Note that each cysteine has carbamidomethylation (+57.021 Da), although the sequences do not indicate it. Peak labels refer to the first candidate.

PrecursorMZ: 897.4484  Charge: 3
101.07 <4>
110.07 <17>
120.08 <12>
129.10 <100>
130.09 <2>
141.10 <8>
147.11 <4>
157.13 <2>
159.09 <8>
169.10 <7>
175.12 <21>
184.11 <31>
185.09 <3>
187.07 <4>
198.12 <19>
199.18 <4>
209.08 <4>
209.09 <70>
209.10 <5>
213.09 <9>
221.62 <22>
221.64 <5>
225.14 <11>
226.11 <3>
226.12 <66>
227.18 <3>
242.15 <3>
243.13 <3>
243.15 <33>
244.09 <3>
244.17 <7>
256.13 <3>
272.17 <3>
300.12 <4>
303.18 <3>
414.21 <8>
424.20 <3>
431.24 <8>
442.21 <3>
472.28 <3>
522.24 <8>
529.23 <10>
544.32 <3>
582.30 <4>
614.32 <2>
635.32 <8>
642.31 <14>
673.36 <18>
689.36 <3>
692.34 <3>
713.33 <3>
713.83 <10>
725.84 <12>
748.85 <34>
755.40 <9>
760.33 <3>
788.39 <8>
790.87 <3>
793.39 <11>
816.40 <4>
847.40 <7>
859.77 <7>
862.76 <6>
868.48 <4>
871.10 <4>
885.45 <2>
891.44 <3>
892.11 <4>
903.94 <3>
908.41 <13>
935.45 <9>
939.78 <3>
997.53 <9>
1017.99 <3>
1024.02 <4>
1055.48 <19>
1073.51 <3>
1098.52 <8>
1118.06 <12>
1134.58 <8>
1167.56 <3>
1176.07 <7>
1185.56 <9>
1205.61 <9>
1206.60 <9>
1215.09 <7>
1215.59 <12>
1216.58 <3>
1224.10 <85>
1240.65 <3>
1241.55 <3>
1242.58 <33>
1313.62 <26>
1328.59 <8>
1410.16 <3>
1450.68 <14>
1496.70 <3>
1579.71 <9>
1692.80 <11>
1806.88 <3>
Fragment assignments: 175.12 is y1, 303.18 is y2, 431.24 is y3, 544.32 is y4, 673.36 is y5, 788.39 is y6, 935.45 is y7, 1098.52 is y8, 1185.56 is y9, 1242.58 is y10, 1313.62 is y11, 1450.68 is y12, 725.84 is y12^2, 1579.71 is y13, 1692.80 is y14, 1024.02 is y17^2, 1118.06 is y19^2, 1224.10 is y21^2, 816.40 is y21^3, 243.15 is b2, 997.53 is b9, 1073.51 is b19^2, 414.21 is y3-17, 1167.56 is y9-18, 1215.09 is y21-18^2, 1215.59 is y21-17^2, 225.14 is b2-18, 226.12 is b2-17, 891.44 is prec-17^3, 185.09 is int PD-28, 199.18 is int LI-28, 209.10 is int HA, 213.09 is int PD, 227.18 is int LI, 242.15 is int QL, 243.13 is int LE, 300.12 is int PDS, 529.23 is int PDSTQ, 642.31 is int PDSTQL, 101.07 is Imm-Q, 110.07 is Imm-H, 120.08 is Imm-F
Match: NKPDSTQLILEHAGSYFDEIQQR at M+1 [fairly high, 90%]
Molecular formula: C117H181N33O40; Theoretical neutral mass: 2688.3144 Da; Explained intensity: 50%; Precursor neutral mass: 2689.323 Da (M+1 peak); Residues the ladder does not order: N1-K2, P3-D4, S5-T6, Q7-I9

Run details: Species of origin: Homo sapiens. Recorded for this sample: material: kidney tissue; method: LC-MS/MS, Q Exactive HF. Digest: trypsin. Note that fragmentation was by HCD.